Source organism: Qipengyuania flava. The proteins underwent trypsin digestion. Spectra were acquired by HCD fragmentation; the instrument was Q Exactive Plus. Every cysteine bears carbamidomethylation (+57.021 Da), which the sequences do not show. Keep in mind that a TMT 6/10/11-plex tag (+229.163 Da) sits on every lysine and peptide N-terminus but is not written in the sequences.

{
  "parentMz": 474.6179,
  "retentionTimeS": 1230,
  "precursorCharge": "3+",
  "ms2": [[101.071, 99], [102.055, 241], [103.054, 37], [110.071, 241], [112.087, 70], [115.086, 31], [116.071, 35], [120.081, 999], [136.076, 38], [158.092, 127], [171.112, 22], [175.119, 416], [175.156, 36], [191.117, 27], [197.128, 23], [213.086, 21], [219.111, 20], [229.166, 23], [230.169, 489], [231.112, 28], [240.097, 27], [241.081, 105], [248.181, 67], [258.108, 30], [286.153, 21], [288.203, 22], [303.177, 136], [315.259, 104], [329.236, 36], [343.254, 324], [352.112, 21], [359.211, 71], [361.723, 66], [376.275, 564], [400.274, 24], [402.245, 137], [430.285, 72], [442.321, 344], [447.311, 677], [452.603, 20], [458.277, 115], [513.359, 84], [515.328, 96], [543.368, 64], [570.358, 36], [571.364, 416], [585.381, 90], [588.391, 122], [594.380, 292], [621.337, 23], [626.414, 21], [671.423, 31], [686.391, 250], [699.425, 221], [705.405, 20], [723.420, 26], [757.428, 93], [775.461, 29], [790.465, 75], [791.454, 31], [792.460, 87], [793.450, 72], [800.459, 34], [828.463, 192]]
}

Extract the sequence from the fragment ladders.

Precursor: m/z 474.6179; charge: 3+; neutral mass: 1420.832 Da.

Series: y; read from: C-terminus; start: water plus a proton (19.018):
y1 376.275: +357.257 = K(+229.16)
y2 447.311: +71.036 = A
y3 594.380: +147.069 = F
y4 723.420: +129.040 = E
Interval from the last y ion to the full peptide (MH+): 698.42 = residues left unassigned

b series | from N-terminus | start H+ (1.007):
b1 343.254: +342.247 = L/I with the terminal +229.16
b2 442.321: +99.067 = V
b3 571.364: +129.043 = E
b4 699.425: +128.061 = Q
b5 828.463: +129.038 = E
The whole peptide (MH+ - H2O) lies 575.37 above the last b ion, matching residues left unassigned

The peptide comes out as IVEQEFAK, calculated mass 1420.833 Da. Telling L from I takes more than these masses.

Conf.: 0.98
What each peak is: 120.081 = imm. F, 447.311 = y2+, 376.275 = y1+, 230.169 = tag ion, 571.364 = b3+, 442.321 = b2+, 343.254 = b1+, 594.380 = y3+, 102.055 = imm. E, 699.425 = b4+, 828.463 = b5+, 315.259 = a1+, 101.071 = imm. Q, 430.285 = y2-NH3+, 543.368 = a3+, 671.423 = a4+, 258.108 = int(EQ), 240.097 = int(EQ-H2O), 191.117 = int(FA-CO), 723.420 = y4+, 219.111 = int(FA), 705.405 = y4-H2O+